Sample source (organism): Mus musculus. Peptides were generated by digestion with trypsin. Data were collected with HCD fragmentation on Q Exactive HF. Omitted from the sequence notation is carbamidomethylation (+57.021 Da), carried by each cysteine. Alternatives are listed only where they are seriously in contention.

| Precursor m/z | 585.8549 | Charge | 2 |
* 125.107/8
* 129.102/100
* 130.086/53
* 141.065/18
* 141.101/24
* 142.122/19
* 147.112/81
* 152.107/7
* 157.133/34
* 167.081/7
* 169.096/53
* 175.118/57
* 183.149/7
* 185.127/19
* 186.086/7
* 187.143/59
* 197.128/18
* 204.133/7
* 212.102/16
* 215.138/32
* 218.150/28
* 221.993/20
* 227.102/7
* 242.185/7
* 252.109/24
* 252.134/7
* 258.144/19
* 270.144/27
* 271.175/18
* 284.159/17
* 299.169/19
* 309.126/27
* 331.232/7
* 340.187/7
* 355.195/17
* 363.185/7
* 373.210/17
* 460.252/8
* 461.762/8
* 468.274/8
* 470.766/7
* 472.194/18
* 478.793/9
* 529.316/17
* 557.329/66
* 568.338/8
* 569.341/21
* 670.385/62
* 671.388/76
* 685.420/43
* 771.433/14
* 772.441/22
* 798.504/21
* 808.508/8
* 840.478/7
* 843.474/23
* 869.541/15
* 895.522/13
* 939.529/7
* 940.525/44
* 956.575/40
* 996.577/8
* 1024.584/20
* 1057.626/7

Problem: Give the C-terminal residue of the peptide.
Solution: Lysine, symbol K.

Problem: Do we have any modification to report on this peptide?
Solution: The answer is no.

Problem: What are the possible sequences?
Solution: LTSAIKPEIAK
How sure: almost certain

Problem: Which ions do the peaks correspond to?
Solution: y1-18 129.102 | y1-17 130.086 | y1 147.112 | a2 187.143 | b2-18 197.128 | b2 215.138 | y2 218.150 | b3-18 284.159 | y3 331.232 | internal PEI 340.187 | b4-18 355.195 | b4 373.210 | b5-18 468.274 | y9^2+ 478.793 | y10^2+ 529.316 | y5 557.329 | y6 685.420 | y7 798.504 | b8 840.478 | y8 869.541 | y9 956.575 | b10 1024.584 | y10 1057.626

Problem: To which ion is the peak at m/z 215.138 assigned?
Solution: m/z 215.138 corresponds to b2, i.e. the first 2 residues (LT), charge 1+.

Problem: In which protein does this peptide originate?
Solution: Granule associated Rac and RHOG effector 1 (Garre1, Q8C5X1), residues 131 to 141.

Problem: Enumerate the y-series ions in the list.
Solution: y1, y2, y3, y5, y6, y7, y8, y9 and y10.